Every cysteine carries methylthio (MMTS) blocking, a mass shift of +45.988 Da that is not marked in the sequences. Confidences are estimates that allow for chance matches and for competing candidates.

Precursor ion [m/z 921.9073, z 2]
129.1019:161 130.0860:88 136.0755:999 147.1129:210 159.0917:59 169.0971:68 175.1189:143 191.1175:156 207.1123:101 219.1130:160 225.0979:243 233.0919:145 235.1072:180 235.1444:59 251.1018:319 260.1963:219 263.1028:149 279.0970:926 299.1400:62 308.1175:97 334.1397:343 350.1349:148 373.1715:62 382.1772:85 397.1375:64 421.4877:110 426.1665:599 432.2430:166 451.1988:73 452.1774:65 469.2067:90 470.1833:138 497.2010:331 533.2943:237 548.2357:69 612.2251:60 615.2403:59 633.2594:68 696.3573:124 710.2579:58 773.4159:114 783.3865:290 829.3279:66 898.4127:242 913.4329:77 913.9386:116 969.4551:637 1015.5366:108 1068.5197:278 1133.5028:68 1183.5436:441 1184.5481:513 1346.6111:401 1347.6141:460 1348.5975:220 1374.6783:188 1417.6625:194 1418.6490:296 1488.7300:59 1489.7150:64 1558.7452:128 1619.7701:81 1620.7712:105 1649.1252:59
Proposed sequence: YDFAYDVADSYTGDIK
Posterior probability: 99%
Precursor error: +0.3 ppm | Share of listed intensity explained: 73% | Bonds covered: 13 of 15 | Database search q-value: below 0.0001 | Protein's organism: Diaphorina citri | Measured neutral mass: 1841.800 Da
Assigned peaks:
m/z 129.1019: y1-H2O
m/z 130.0860: y1-NH3
m/z 136.0755: imm(Y)
m/z 147.1129: y1
m/z 191.1175: internal FA-CO
m/z 207.1123: internal AY-CO
m/z 219.1130: internal FA
m/z 235.1072: internal AY
m/z 251.1018: a2
m/z 260.1963: y2
m/z 263.1028: internal DF
m/z 279.0970: b2
m/z 334.1397: internal DFA
m/z 350.1349: internal AYD
m/z 373.1715: internal VADS
m/z 382.1772: internal FAY
m/z 426.1665: b3
m/z 432.2430: y4
m/z 469.2067: a4
m/z 497.2010: b4
m/z 533.2943: y5
m/z 696.3573: y6
m/z 783.3865: y7
m/z 898.4127: y8
m/z 969.4551: y9
m/z 1068.5197: y10
m/z 1183.5436: y11
m/z 1184.5481: y11 isotope
m/z 1346.6111: y12
m/z 1347.6141: y12 isotope
m/z 1417.6625: y13

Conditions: The sample derives from Diaphorina citri. The protein sample was treated with trypsin for digestion. Data were collected on Q Exactive.